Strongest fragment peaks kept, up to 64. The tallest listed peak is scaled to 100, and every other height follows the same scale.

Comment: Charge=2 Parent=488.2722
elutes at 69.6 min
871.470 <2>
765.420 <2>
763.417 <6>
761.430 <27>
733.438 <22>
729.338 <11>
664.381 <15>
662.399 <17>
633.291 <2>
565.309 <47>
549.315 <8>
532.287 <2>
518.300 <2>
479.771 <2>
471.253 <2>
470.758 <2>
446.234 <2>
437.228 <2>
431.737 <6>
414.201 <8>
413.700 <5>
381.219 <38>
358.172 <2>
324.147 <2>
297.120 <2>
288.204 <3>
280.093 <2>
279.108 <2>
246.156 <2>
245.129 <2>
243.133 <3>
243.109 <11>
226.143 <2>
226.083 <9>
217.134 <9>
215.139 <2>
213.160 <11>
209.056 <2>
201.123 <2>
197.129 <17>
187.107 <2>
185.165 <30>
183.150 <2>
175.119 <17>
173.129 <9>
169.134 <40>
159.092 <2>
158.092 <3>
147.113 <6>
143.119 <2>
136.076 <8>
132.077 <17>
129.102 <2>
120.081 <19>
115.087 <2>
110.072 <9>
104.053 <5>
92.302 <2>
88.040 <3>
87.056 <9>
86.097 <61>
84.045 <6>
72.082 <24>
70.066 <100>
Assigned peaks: imm(Q-17) at 84.05; imm(L/I) at 86.10; a1 at 87.06; imm(F) at 120.08; y1-17 at 158.09; y1 at 175.12; b2-17 at 226.08; b2 at 243.11; y2 at 288.20; b3-17 at 297.12; y4-17 at 532.29; y4 at 549.32; y5 at 662.40; y6 at 733.44
Interpretation: NQAINFLR
Probability: 0.99
Molecular formula: C43H70N14O12
Monoisotopic mass: 974.5298 Da
Bond coverage: 5 of 7
From protein: Charged multivesicular body protein 1B2 (Chmp1b2, Q9CQD4)
Protein positions: 60-67
Species: Mus musculus

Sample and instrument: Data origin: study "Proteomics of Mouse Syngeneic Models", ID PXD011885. The sample originates from Mus musculus. Conditions of this sample: strain: MC38; tumor type: colorectal cancer; extract: membrane-enriched fraction. Protease used: trypsin. MS instrument: Q Exactive | fragmentation: HCD.